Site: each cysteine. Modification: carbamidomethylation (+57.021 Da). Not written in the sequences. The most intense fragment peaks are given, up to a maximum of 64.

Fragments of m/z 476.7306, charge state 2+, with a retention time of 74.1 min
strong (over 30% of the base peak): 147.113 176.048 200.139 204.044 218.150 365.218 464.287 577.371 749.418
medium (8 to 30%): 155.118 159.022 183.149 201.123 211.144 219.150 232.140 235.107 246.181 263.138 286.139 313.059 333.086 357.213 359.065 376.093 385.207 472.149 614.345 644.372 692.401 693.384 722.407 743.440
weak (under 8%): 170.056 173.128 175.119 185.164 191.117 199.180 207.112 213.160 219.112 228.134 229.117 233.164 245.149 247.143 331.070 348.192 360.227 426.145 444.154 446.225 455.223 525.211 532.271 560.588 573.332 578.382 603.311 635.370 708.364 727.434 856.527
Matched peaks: {"y1+": 147.113, "a1+": 176.048, "internal LV-CO": 185.164, "internal FA-CO": 191.117, "y2-H2O+": 200.139, "y2-NH3+": 201.123, "b1+": 204.044, "internal LV": 213.160, "y2+": 218.150, "internal FA": 219.112, "internal VF-CO": 219.150, "internal DL": 229.117, "internal VF": 247.143, "internal GDL": 286.139, "y3-NH3+": 348.192, "internal LVF": 360.227, "y3+": 365.218, "b3+": 376.093, "internal GDLV": 385.207, "y4+": 464.287, "y5+": 577.371, "y6+": 692.401, "y7+": 749.418}
Putative peptide: (+43.01)-CGDLVFAK (99%)
Modifications: carbamylation on the N-terminus
Precursor mass error: -1.8 ppm
Intensity explained: 59%
From protein: Hepatoma-derived growth factor (HDGF, P51858)
Species: Homo sapiens
Precursor neutral mass: 951.447 Da
Order not fixed by the main ion series: none

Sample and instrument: The sample analysed here came from Homo sapiens. Recorded for this sample: strain: NB4; material: cells; medium: RPMI-1640; method: label-free nanoLC-MS/MS, Q Exactive, Top10 HCD. For digestion, trypsin was used. The method of fragmentation was HCD.